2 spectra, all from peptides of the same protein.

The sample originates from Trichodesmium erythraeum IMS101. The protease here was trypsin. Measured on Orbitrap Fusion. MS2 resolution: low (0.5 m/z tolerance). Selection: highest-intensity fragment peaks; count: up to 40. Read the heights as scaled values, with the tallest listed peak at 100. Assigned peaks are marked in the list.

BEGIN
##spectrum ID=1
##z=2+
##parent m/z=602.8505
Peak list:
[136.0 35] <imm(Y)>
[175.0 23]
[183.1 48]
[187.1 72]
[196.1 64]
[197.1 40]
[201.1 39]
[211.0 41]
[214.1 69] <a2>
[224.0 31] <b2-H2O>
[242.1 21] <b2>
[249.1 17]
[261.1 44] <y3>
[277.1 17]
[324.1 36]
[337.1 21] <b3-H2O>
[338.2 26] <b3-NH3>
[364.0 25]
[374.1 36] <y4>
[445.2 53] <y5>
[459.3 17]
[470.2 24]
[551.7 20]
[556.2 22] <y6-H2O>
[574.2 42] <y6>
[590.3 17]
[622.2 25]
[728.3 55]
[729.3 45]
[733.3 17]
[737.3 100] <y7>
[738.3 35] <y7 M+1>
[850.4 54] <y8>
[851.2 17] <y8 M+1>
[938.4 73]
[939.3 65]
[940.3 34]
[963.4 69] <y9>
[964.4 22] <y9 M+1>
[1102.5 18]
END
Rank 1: QILLYEALGGK
Probability: 99%

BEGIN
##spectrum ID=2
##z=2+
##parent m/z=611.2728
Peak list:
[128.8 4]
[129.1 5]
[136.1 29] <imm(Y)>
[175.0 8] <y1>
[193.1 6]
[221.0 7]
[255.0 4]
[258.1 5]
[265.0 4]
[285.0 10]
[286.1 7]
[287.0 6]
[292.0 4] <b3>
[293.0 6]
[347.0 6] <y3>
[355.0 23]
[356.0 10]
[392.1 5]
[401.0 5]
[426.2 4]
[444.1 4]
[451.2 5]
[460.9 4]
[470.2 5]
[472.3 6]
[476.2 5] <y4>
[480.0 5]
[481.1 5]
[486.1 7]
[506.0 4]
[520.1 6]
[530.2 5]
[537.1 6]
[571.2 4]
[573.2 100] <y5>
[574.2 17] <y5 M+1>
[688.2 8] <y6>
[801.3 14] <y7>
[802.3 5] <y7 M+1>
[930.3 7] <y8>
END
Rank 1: AGYELDPEGDR
Probability: 99%

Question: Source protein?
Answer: Glutamate--tRNA ligase (gltX, Q119Z5).

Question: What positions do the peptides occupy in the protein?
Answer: QILLYEALGGK (221-231), AGYELDPEGDR (343-353).

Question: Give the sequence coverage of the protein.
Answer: Coverage by residue: 22 of 881 (2%).